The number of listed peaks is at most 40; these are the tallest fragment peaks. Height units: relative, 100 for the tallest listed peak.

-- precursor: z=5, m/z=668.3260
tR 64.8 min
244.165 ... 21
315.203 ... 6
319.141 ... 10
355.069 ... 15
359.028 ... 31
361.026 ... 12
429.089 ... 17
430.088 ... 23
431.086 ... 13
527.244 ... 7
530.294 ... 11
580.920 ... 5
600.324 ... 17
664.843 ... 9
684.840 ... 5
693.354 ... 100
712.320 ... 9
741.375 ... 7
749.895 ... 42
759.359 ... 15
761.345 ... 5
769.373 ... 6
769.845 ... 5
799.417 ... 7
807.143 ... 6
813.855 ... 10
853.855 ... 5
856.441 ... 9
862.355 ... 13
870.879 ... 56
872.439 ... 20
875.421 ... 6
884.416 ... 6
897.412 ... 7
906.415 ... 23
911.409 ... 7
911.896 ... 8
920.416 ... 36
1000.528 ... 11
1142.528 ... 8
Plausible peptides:
  NGFIQSLKDDPSQSANVLGEAQKLNDSQAPK and a calcium ion in place of two protons (+37.947 Da), position not fixed by the fragments - 40%
Precursor neutral mass: 3336.594 Da
Assignments: y2 at 244.165; y3 at 315.203; b3 at 319.141; y5 at 530.294; y11(2+) at 600.324; y12(2+) at 664.843; y13-17(2+) at 684.840; y13(2+) at 693.354; y14-17(2+) at 741.375; y14(2+) at 749.895; y7 at 759.359; y15(2+) at 799.417; b15(2+) at 813.855; y16(2+) at 856.441; b16-17(2+) at 862.355; b16(2+) at 870.879; y8 at 872.439; b17-18(2+) at 911.409; b17-17(2+) at 911.896; b17(2+) at 920.416; y9 at 1000.528

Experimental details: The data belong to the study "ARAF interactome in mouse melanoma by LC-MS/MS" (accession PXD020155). The sample material stems from Mus musculus. The study asks which proteins bind ARAF in NRAS-mutated mouse melanoma cells. Endogenous ARAF was immunoprecipitated from ARAF-only cells (BRAF and CRAF double knockout, 5 replicates) and from control cells with shRNA knockdown of ARAF (4 replicates). The immune complexes were compared by label-free quantitative LC-MS/MS. Sample details: strain: NRAS-mutated mouse melanoma cells; material: cultured melanoma cells; medium: HAM F-12 with 10% fetal bovine serum; extract: anti-ARAF immunoprecipitation, on-bead tryptic digest. Cleaved with trypsin. Fragmentation: HCD; instrument: Q Exactive HF-X.